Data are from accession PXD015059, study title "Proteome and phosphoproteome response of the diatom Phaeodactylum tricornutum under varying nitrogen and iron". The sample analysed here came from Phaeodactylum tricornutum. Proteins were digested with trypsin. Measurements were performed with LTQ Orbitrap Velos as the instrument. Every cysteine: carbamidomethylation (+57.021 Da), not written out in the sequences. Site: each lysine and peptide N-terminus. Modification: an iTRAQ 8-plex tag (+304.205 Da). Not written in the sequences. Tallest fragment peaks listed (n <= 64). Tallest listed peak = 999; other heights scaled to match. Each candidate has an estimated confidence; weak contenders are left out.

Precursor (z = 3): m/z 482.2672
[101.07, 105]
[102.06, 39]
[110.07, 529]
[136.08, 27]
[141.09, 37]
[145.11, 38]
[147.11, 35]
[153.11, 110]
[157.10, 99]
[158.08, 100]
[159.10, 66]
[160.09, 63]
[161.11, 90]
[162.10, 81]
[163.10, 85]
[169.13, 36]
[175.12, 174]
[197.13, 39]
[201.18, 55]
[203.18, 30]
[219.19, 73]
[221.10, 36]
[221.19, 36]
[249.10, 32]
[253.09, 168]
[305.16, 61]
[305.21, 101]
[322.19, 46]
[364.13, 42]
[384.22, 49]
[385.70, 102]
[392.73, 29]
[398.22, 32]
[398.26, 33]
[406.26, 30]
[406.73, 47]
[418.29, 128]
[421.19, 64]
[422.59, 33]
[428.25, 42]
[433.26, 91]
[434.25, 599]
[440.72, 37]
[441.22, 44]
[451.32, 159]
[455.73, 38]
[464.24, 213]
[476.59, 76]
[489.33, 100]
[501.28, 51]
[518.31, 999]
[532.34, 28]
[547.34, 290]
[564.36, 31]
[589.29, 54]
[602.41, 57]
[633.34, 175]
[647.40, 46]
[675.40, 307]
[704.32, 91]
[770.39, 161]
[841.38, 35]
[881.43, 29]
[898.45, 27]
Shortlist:
  EIQHDPVFR (99%)
Cleavages seen: 7 of 8
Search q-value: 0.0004
From protein: Uncharacterized protein (PTTT1_LOCUS34554, A0A8J9TH11)
Protein's organism: Phaeodactylum tricornutum
Order not shown by the fragments: P6-V7
Interpreted peaks: 518.31 = y(4), 434.25 = b(1), 110.07 = Imm-H, 675.40 = b(3), 547.34 = b(2), 464.24 = b(5)++, 633.34 = y(5), 175.12 = y(1), 253.09 = int(HD), 770.39 = y(6), 101.07 = Imm-Q, 385.70 = y(6)++, 476.59 = precursor-NH3+++, 305.16 = y(2)-NH3, 501.28 = y(4)-NH3, 406.73 = b(4)++, 322.19 = y(2), 647.40 = a(3), 441.22 = y(7)-NH3++, 197.13 = int(PV), 102.06 = Imm-E, 455.73 = b(5)-NH3++, 440.72 = y(7)-H2O++, 169.13 = int(PV-CO), 406.26 = a(1), 881.43 = y(7)-NH3, 898.45 = y(7)